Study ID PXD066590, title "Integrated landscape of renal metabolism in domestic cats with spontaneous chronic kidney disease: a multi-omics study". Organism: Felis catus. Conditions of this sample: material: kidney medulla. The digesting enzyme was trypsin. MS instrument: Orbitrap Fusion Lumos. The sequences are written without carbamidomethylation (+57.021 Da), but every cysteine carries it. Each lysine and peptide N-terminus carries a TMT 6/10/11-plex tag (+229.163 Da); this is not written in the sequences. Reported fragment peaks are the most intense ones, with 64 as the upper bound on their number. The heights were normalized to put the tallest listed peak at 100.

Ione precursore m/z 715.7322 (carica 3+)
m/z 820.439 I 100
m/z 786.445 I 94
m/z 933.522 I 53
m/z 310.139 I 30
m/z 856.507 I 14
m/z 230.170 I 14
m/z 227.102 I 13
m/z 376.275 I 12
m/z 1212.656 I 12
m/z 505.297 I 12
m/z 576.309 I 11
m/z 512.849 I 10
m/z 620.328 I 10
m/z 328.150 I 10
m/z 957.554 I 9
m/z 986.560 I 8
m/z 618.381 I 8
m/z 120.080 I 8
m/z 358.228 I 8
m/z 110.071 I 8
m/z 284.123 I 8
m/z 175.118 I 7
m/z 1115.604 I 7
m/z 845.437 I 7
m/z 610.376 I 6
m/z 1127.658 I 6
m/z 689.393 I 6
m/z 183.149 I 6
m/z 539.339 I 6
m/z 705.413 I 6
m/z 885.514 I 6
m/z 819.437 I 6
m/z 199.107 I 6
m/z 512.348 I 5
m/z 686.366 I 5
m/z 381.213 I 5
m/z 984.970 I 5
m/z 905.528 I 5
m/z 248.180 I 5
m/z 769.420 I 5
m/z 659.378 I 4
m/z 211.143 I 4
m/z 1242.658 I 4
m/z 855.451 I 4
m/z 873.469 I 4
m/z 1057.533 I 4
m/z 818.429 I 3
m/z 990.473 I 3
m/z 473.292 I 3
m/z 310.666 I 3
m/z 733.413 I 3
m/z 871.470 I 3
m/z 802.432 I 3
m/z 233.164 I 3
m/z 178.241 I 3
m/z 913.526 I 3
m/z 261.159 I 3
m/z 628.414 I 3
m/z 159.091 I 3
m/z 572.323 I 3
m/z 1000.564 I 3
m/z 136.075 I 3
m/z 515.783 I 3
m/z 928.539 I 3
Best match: QFLSDIPETVPLSTVNR (0.99)
Mods: only the fixed ones
Precursor mass error: +3.1 ppm
Intensity explained: 71%
Cleavage: one end was not made by the enzyme
Stretches of unproven order: S13-N16
Fragment matches:
F immonium 120.08
y1 175.12
internal IP-CO 183.15
internal PE-CO 199.11
internal IP 211.14
internal PE 227.10
tag ion 230.17
internal FL-CO 233.16
internal FL 261.16
internal PET-H2O 310.14
internal PET 328.15
b1 358.23
b2 505.30
y5 576.31
b3 618.38
y6 689.39
b4 705.41
y7-NH3 769.42
y7 786.45
b5-H2O 802.43
b5 820.44
y8 885.51
a6 905.53
b6 933.52
y9 986.56
y10 1115.60
y11 1212.66
b9-H2O 1242.66